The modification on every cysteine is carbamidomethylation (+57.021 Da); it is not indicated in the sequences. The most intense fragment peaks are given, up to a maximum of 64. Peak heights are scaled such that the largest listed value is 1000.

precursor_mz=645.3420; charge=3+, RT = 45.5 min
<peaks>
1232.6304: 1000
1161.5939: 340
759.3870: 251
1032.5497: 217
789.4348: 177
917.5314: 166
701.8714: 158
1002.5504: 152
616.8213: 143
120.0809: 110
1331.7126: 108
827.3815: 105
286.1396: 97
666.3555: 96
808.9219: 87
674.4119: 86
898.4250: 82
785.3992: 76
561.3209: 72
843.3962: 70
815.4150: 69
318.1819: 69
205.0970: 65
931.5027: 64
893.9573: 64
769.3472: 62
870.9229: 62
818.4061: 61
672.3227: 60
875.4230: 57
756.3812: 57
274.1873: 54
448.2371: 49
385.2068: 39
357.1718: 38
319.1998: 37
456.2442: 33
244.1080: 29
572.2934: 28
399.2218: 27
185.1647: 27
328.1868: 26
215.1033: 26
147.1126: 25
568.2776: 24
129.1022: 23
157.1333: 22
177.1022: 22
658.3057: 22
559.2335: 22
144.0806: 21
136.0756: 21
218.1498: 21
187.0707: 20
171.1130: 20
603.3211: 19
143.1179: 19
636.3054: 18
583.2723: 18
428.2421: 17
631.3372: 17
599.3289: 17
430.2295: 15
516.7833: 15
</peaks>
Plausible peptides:
1) FGLVDAVAEDKDLLETAK, probability 99%
Modifications: none
Elemental formula: C86H140N20O30
Calculated monoisotopic mass: 1933.0044 Da
Matched intensity: 72%
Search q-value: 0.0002
Measured neutral mass: 1933.004 Da
Ions assigned:
y1	147.1126
y2	218.1498
y3	319.1998
y4	448.2371
y5	561.3209
y6	674.4119
y7	789.4348
y8	917.5314
y9	1032.5497
y9++	516.7833
y10	1161.5939
y11	1232.6304
y11++	616.8213
y12	1331.7126
y12++	666.3555
y13++	701.8714
y14++	759.3870
y15++	808.9219
b2	205.0970
b3	318.1819
b6	603.3211
y1-H2O	129.1022
y4-H2O	430.2295
y10-H2O++	572.2934
a2	177.1022
internal GL-CO	143.1179
internal GL	171.1130
internal DA	187.0707
internal VD	215.1033
internal VDA	286.1396
internal LVD	328.1868
internal GLVD	385.2068
internal LVDA	399.2218
F immonium	120.0809

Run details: The sample derives from Polytomella sp. SAG 198.80. Proteins were subjected to digestion with trypsin. Acquisition instrument: Q Exactive HF.